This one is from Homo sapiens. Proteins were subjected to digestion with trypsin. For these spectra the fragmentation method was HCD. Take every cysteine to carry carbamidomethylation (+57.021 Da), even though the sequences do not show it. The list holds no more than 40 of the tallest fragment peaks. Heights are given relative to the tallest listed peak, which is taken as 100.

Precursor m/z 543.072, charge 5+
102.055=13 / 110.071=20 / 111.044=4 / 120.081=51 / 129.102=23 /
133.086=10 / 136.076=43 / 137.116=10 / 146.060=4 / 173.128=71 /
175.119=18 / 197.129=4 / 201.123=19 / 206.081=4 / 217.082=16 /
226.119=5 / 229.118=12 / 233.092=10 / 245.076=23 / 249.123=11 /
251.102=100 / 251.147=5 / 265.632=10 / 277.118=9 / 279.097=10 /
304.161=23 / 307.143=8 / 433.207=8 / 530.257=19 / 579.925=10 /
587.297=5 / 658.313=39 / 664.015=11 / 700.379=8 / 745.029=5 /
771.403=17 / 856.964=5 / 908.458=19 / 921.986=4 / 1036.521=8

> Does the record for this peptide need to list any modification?
No reportable modification.

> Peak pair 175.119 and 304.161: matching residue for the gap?
Between the peaks lies a gap of 129.042, matching glutamate (E), for which the residue mass is 129.043.

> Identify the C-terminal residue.
That is arginine (R).

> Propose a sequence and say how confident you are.
DYSLDEFEANKILHQHLGAPEER - 0.99

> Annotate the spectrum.
102.055 (imm(E)), 110.071 (imm(H)), 120.081 (imm(F)), 136.076 (imm(Y)), 173.128 (SL-CO internal), 175.119 (y1), 201.123 (SL internal), 217.082 (DE-CO internal), 226.119 (GAP internal), 229.118 (LD internal), 245.076 (DE internal), 249.123 (EF-CO internal), 251.102 (a2), 265.632 (y4 2+), 277.118 (EF internal), 279.097 (b2), 304.161 (y2), 433.207 (y3), 530.257 (y4), 587.297 (y10 2+), 658.313 (y6), 700.379 (y12 2+), 745.029 (y19 3+), 771.403 (y7), 856.964 (y15 2+), 908.458 (y8), 1036.521 (y9)

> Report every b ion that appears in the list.
b2.